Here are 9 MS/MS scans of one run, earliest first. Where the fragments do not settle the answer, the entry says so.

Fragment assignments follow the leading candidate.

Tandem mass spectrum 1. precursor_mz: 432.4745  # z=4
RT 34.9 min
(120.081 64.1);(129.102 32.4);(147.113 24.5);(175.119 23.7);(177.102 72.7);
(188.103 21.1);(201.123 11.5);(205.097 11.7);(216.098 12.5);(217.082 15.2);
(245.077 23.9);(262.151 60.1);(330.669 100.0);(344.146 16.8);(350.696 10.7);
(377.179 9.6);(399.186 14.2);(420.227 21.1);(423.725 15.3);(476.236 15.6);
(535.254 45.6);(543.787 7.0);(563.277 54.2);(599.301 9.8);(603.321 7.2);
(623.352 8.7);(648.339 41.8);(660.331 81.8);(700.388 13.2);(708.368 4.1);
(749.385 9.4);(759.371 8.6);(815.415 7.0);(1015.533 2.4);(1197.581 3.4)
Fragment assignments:
y(1)-H2O: 129.102
y(1): 147.113
b(3): 344.146
y(5)^2: 350.696
y(9)^2: 543.787
y(5): 700.388
y(6): 815.415
y(8): 1015.533
Peptide call: VDEVPTASLDHRPYK
Estimated probability: 90%
Runners-up: n/a
Mods: none | Monoisotopic mass: 1725.8686 Da | Share of listed intensity explained: 13% | Protein's organism: Mus musculus

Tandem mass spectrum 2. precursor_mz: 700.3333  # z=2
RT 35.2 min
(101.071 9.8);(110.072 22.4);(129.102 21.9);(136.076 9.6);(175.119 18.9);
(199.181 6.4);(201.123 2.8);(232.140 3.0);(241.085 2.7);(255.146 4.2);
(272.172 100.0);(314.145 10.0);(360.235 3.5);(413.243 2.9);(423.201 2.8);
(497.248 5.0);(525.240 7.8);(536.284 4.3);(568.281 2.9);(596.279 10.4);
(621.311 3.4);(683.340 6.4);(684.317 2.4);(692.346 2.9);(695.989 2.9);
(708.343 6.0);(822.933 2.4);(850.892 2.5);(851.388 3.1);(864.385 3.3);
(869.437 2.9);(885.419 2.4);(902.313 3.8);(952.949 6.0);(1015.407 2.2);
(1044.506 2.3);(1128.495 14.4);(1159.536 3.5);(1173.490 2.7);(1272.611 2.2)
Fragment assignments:
immonium Q: 101.071
immonium H: 110.072
y(1): 175.119
a(2): 199.181
y(2)-NH3: 255.146
y(2): 272.172
int. IGDH: 423.201
y(4)-H2O: 497.248
b(5): 536.284
y(7): 864.385
b(8): 885.419
b(10): 1128.495
y(10): 1173.490
Peptide call: IIGDHFSDQDPR
Estimated probability: 99%
Runners-up: n/a
Mods: none | Monoisotopic mass: 1398.6528 Da | Share of listed intensity explained: 60% | Protein's organism: Mus musculus

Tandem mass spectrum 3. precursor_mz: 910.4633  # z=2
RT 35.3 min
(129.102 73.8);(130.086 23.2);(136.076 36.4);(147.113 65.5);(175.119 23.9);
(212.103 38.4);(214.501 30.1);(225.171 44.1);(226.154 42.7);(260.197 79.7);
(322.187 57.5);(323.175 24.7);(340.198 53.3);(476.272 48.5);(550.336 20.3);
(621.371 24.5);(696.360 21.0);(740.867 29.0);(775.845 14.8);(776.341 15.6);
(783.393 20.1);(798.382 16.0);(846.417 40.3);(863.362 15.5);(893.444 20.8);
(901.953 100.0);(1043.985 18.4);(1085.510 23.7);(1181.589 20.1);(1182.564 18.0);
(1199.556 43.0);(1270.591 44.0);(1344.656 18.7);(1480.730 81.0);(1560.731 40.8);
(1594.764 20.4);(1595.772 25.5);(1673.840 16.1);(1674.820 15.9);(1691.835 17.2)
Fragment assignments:
y(1)-H2O: 129.102
y(1)-NH3: 130.086
immonium Y: 136.076
y(1): 147.113
int. PN: 212.103
b(2): 226.154
y(2): 260.197
b(3)-H2O: 322.187
b(3)-NH3: 323.175
b(3): 340.198
y(4): 476.272
b(5): 550.336
b(6): 621.371
y(6): 696.360
y(14)^2: 740.867
y(7): 783.393
y(16)^2: 846.417
precursor-NH3^2: 901.953
y(10): 1085.510
b(12): 1181.589
y(11): 1199.556
y(12): 1270.591
b(13): 1344.656
y(14): 1480.730
b(15): 1560.731
y(15): 1594.764
y(15) M+1: 1595.772
y(16): 1691.835
Peptide call: KPNPLANSNTSGYSELK
Estimated probability: 99%
Runners-up: n/a
Mods: none | Monoisotopic mass: 1818.9112 Da | Share of listed intensity explained: 82% | Protein's organism: Mus musculus

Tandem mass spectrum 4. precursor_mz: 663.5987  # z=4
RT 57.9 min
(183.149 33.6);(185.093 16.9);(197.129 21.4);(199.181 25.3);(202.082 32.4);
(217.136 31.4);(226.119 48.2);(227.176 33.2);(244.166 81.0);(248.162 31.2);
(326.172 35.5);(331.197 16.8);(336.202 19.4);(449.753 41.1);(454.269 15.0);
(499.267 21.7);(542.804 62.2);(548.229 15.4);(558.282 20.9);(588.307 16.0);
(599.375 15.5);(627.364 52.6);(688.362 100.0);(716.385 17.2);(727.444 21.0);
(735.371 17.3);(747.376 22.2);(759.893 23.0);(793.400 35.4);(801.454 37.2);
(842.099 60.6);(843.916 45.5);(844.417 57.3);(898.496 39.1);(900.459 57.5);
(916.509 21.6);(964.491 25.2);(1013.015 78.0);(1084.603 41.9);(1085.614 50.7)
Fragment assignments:
y(2): 248.162
int. VVH: 336.202
int. YVVH: 499.267
y(8)^2: 558.282
b(5): 627.364
y(14)^2: 843.916
y(14)^2 M+1: 844.417
y(15)^2: 900.459
y(16)^2: 964.491
y(17)^2: 1013.015
Peptide call: KYVVHPQISALNADRWYQSFTK
Estimated probability: 90%
Runners-up: n/a
Mods: none | Monoisotopic mass: 2650.3656 Da | Share of listed intensity explained: 28% | Protein's organism: Mus musculus

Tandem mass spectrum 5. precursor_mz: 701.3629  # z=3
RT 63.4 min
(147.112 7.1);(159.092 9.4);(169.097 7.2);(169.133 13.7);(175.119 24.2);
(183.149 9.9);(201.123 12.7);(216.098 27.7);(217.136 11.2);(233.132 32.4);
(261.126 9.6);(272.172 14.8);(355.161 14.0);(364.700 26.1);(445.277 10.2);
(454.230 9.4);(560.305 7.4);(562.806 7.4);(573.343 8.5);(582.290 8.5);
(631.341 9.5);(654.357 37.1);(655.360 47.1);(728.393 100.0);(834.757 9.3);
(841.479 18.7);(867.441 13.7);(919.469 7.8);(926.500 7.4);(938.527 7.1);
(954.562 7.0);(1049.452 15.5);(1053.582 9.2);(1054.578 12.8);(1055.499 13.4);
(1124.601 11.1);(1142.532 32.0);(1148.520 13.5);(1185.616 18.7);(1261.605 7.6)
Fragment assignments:
y(1): 147.112
int. PADA: 355.161
y(7)^2: 364.700
y(4): 445.277
int. PADAV: 454.230
y(5): 560.305
int. PADAVQ: 582.290
y(6): 631.341
y(7): 728.393
y(8): 841.479
y(9): 954.562
b(10): 1049.452
b(11): 1148.520
b(12): 1261.605
Peptide call: EKENSEGAFGVLLPADAVQK
Estimated probability: 90%
Runners-up: n/a
Mods: none | Monoisotopic mass: 2101.0691 Da | Share of listed intensity explained: 38% | Protein's organism: Mus musculus

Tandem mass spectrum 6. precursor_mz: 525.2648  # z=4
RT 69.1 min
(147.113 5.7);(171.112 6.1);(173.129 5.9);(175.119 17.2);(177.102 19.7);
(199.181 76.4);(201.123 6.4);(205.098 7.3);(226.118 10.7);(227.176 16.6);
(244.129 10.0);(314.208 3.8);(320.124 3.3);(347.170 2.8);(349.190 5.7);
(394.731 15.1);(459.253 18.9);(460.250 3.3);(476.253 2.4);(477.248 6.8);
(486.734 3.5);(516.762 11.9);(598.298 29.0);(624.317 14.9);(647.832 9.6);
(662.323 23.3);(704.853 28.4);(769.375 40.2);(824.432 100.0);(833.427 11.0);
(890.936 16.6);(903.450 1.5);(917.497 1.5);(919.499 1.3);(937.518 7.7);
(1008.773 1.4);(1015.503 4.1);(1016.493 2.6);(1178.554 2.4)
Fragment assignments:
b(2): 171.112
y(1): 175.119
int. GF-CO: 177.102
int. GF: 205.098
int. DK: 244.129
int. GFD: 320.124
y(6)^2: 394.731
y(7)^2: 459.253
y(8)^2: 516.762
y(9)^2: 598.298
y(10)^2: 647.832
y(16)^3: 662.323
y(11)^2: 704.853
y(12)^2: 769.375
y(13)^2: 833.427
y(14)^2: 890.936
b(8): 903.450
y(7): 917.497
y(8)-NH3: 1015.503
y(9)-NH3: 1178.554
Peptide call: LGFDKENVYDELRQCIR
Estimated probability: 99%
Runners-up: n/a
Mods: none | Monoisotopic mass: 2097.0313 Da | Share of listed intensity explained: 50% | Protein's organism: Mus musculus
Probably mixed in: LISLFQAMK/2 at m/z 525.80, with y(1) 147.113, b(2) 227.176, b(3) 314.208, y(3) 349.190, y(4) 477.248, y(5) 624.317, y(7) 824.432, y(8) 937.518

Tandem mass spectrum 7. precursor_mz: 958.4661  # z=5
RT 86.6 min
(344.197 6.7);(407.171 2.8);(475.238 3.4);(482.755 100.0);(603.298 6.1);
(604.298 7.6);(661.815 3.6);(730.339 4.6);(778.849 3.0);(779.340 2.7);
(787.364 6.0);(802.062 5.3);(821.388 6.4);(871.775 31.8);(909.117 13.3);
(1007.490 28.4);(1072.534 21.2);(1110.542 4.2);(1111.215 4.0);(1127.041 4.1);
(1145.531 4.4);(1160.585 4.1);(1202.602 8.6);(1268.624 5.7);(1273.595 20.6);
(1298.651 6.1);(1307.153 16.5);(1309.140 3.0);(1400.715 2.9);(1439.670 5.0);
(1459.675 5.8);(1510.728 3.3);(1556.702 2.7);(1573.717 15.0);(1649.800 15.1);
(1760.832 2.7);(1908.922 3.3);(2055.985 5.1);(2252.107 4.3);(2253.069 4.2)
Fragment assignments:
int. PVF: 344.197
int. FMQ: 407.171
int. PVFM: 475.238
y(7)^2: 482.755
int. PVFMQ: 603.298
y(9)^2: 604.298
y(10)^2: 661.815
b(12)^2: 730.339
b(13)-NH3^2: 778.849
b(13)^2: 787.364
y(21)^3: 871.775
y(26)^3: 1072.534
y(27)^3: 1110.542
b(10): 1145.531
b(11): 1273.595
y(21)-NH3^2: 1298.651
y(21)^2: 1307.153
b(12): 1459.675
b(13)-NH3: 1556.702
b(13): 1573.717
Peptide call: YINFEHNVAGQWNPVFMQPLPEEEIVIRDDQDPREMYLR
Estimated probability: 60%
Runners-up: n/a

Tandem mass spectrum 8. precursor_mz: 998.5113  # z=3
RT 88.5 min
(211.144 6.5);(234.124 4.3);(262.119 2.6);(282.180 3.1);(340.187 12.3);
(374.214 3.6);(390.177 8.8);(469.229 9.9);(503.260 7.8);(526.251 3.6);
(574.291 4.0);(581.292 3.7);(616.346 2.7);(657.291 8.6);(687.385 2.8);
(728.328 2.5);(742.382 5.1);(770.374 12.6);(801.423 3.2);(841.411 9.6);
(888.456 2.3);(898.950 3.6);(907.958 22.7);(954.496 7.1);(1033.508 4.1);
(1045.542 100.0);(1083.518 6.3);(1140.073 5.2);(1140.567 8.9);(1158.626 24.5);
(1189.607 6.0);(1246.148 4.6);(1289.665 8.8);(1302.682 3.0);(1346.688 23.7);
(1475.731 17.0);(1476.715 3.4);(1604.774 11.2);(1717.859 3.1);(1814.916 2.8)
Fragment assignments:
a(2): 234.124
b(2): 262.119
b(3): 390.177
b(4): 503.260
b(5): 616.346
y(18)^2: 1083.518
y(19)^2: 1140.073
y(19)^2 M+1: 1140.567
y(20)^2: 1189.607
y(21)^2: 1246.148
y(22)^2: 1302.682
Peptide call: NFQLLVITHDEDFVELLGRSEYVEK
Estimated probability: 90%
Runners-up: n/a
Mods: none | Monoisotopic mass: 2992.5182 Da | Share of listed intensity explained: 16% | Protein's organism: Mus musculus

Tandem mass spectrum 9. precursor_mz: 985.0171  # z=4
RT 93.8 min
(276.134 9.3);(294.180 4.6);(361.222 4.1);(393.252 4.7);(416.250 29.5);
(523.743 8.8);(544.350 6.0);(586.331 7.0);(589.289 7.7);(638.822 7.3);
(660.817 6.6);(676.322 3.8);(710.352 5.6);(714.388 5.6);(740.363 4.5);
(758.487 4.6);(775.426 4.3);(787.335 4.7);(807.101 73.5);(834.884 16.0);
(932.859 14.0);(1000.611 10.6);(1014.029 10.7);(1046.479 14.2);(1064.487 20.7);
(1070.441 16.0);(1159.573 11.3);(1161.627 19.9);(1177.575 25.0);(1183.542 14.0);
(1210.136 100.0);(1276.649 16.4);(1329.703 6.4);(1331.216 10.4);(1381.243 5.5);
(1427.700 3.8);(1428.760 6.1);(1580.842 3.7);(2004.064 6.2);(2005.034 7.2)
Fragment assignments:
b(3): 276.134
int. PPV: 294.180
int. PPVV: 393.252
y(4): 416.250
y(5): 544.350
b(7): 676.322
y(7): 758.487
y(22)^3: 807.101
y(9): 1000.611
y(18)^2: 1014.029
b(11)-H2O: 1046.479
b(11): 1064.487
b(12)-H2O: 1159.573
y(21)^2: 1161.627
b(12): 1177.575
y(22)^2: 1210.136
b(13): 1276.649
y(24)^2: 1331.216
y(26)-NH3^2: 1428.760
y(14): 1580.842
Peptide call: AFGLSEASETALVLEPPVVSMEVQESHVLETLKPATK
Estimated probability: 90%
Runners-up: n/a
Mods: none | Monoisotopic mass: 3936.0442 Da | Share of listed intensity explained: 71% | Protein's organism: Mus musculus

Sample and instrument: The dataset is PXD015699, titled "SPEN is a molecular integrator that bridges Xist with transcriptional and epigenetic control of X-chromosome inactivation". Species of origin: Mus musculus. The sample: material: nuclear extract; extract: GFP-trap immunoprecipitate. Protein digestion was performed with trypsin. Recorded with HCD fragmentation (instrument: Q Exactive HF-X).